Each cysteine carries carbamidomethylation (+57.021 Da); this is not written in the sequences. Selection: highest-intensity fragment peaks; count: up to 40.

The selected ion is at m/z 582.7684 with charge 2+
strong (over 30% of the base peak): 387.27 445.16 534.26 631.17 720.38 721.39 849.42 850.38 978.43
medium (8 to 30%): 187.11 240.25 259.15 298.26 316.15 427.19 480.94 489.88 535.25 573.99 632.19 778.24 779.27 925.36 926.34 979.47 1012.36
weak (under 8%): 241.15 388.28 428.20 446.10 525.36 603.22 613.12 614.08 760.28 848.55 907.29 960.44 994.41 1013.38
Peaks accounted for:
m/z 187.11: b2
m/z 240.25: y2
m/z 316.15: b3
m/z 387.27: y3
m/z 388.28: y3+i
m/z 427.19: b4-18
m/z 428.20: b4-18+i
m/z 445.16: b4
m/z 446.10: b4+i
m/z 480.94: y7-18^2
m/z 489.88: y7^2
m/z 525.36: y8^2
m/z 534.26: y4
m/z 535.25: y4+i
m/z 573.99: parent-18^2
m/z 603.22: a5
m/z 613.12: b5-18
m/z 631.17: b5
m/z 632.19: b5+i
m/z 720.38: y5
m/z 721.39: y5+i
m/z 760.28: b6-18
m/z 778.24: b6
m/z 779.27: b6+i
m/z 849.42: y6
m/z 850.38: y6+i
m/z 907.29: b7-18
m/z 925.36: b7
m/z 926.34: b7+i
m/z 960.44: y7-18
m/z 978.43: y7
m/z 979.47: y7+i
m/z 994.41: b8-18
m/z 1012.36: b8
m/z 1013.38: b8+i
Best match: DAEEWFFSK[+6.0201]
Confidence: confident, 99%
Modified residues: a heavy SILAC label on K9; Chemical formula: C49[13C]6H71N11O17; Error: -0.7 ppm; Backbone bonds with an ion: 8 of 8; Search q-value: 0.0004; Protein: Keratin, type I cytoskeletal 14 (Krt14, Q61781); Residues: 307-315; Taxon: Mus musculus; Stretches of unproven order: none

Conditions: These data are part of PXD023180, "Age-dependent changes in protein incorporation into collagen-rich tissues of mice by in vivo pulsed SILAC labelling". The sample material stems from Mus musculus. Conditions of this sample: treatment: pulsed SILAC heavy lysine diet. Digestion of the proteins employed trypsin. For these spectra the fragmentation method was CID. Fragment masses are of low resolution, good to about 0.5 m/z.